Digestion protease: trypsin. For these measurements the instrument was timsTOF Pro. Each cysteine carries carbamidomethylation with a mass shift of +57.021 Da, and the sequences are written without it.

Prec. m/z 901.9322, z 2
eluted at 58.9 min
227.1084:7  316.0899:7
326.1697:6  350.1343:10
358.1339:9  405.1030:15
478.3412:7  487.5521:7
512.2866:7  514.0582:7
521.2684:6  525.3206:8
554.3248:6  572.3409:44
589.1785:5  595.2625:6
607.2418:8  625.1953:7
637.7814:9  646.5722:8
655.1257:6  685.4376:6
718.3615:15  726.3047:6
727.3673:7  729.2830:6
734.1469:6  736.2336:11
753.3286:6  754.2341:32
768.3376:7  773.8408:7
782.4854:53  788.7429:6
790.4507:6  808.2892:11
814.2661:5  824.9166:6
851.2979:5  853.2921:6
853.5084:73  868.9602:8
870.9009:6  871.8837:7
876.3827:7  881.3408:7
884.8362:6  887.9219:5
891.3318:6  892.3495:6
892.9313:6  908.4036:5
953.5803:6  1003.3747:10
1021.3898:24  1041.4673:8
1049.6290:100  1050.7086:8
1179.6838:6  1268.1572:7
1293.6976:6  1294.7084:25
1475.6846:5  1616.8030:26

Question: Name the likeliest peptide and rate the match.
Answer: GEYCDEPVAPLPSQLK, probability 0.99

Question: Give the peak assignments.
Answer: {"internal EPV": 326.1697, "b(3)": 350.1343, "y(10)(2+)": 525.3206, "y(5)-H2O": 554.3248, "y(5)": 572.3409, "b(5)": 625.1953, "y(6)": 685.4376, "y(13)-H2O(2+)": 718.3615, "y(13)(2+)": 727.3673, "b(6)-H2O": 736.2336, "b(6)": 754.2341, "y(7)": 782.4854, "b(7)": 851.2979, "y(8)": 853.5084, "prec-H2O(2+)": 892.9313, "b(9)-H2O": 1003.3747, "b(9)": 1021.3898, "y(10)": 1049.6290, "y(12)": 1293.6976, "y(14)": 1616.8030}

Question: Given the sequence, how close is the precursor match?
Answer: The expected m/z is 901.9351, making the error -3.2 ppm.